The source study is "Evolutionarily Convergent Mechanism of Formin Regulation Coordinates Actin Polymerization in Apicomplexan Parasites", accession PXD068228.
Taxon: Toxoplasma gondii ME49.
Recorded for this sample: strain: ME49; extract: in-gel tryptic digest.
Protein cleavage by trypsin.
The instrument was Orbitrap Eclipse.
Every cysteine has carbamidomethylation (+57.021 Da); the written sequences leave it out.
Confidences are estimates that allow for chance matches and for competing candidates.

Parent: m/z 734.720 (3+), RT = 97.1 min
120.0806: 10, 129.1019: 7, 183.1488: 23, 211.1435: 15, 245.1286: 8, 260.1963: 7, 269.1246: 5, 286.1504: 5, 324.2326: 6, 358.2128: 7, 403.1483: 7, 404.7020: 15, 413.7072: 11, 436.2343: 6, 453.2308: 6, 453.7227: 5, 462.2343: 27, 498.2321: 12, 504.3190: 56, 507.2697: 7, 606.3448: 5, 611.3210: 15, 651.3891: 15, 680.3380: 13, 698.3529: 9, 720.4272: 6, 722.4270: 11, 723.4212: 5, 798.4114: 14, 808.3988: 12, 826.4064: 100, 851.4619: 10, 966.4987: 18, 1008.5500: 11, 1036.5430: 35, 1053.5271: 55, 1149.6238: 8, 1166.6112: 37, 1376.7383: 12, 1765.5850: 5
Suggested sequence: ERPDLSQPLISDEAFPFLK (confidence 0.99)
Chemical formula: C101H156N24O31
Theoretical neutral mass: 2201.1368 Da
Share of listed intensity explained: 94%
Bonds covered: 14 of 18
Protein: Glycerol-3-phosphate dehydrogenase (TGME49_263730, S8GML9)
Position in protein: 556-574
Observed mass: 2201.138 Da
Peak labels: imm. F (120.0806), y1-H2O (129.1019), internal-PL-CO (183.1488), internal-PL (211.1435), internal-FP (245.1286), y2 (260.1963), b2-NH3 (269.1246), b2 (286.1504), internal-PFL (358.2128), internal-SDEA (403.1483), b7-H2O++ (404.7020), b7++ (413.7072), b8-H2O++ (453.2308), b8-NH3++ (453.7227), b8++ (462.2343), b4 (498.2321), y4 (504.3190), b5 (611.3210), y5 (651.3891), b6-H2O (680.3380), b6 (698.3529), y6 (722.4270), a7 (798.4114), b7-H2O (808.3988), b7 (826.4064), y7 (851.4619), y8 (966.4987), a9 (1008.5500), b9 (1036.5430), y9 (1053.5271), b10 (1149.6238), y10 (1166.6112), y12 (1376.7383)